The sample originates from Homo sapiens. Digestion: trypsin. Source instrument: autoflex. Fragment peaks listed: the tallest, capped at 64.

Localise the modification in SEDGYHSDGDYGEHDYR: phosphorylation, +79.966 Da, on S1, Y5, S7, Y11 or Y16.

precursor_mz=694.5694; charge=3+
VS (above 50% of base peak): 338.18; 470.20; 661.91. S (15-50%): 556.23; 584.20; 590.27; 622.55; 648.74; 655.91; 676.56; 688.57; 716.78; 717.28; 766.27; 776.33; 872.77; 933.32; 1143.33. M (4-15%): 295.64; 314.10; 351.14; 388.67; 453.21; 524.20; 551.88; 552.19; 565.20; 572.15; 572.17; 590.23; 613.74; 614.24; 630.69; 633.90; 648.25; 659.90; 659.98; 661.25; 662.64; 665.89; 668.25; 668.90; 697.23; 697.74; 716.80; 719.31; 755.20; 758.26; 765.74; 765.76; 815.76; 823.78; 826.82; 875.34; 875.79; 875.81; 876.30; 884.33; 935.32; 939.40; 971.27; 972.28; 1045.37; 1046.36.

The site turns out to be S7: SEDGYHS[Phospho]DGDYGEHDYR. Looking at b5 at 552.19, y11²⁺ at 697.23 and y12²⁺ at 765.76, the match is with S7, not with Y5. S7 fits y7²⁺ at 470.20, y9²⁺ at 556.23 and b10 at 1143.33; the alternative, Y11, fails to. There is a fit between y11²⁺ at 697.23, y12²⁺ at 765.76 and y15²⁺ at 933.32 and S7, and none between y11²⁺ at 697.23, y12²⁺ at 765.76 and y15²⁺ at 933.32 and S1.

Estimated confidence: confident
Peak assignments:
- precursor-H3PO4³⁺, 661.91
- y2, 338.18
- y7²⁺, 470.20
- b15²⁺, 872.77
- y4, 590.27
- y15²⁺, 933.32
- precursor-H2O³⁺, 688.57
- y6, 776.33
- b10, 1143.33
- y14³⁺, 584.20
- y12-H3PO4²⁺ M+1, 717.28
- y12-H3PO4²⁺, 716.78
- b14-H3PO4²⁺, 766.27
- y15³⁺, 622.55
- y9²⁺, 556.23
- a5, 524.20
- b13-H3PO4²⁺, 697.74
- y3, 453.21
- y11²⁺, 697.23
- y15-H3PO4²⁺, 884.33
- y12²⁺, 765.76
- y7, 939.40
- y11-H3PO4²⁺, 648.25
- y10²⁺, 613.74
- b15-H3PO4²⁺, 823.78
- y5, 719.31
- y14²⁺, 875.81
- y4²⁺, 295.64
- b10-H3PO4 M+1, 1046.36
- b7-H3PO4, 758.26
- b3-H2O, 314.10
- b10-H3PO4, 1045.37
- b10²⁺, 572.17
- y14-H3PO4²⁺, 826.82
- y6²⁺, 388.67
- b5, 552.19
- b8, 971.27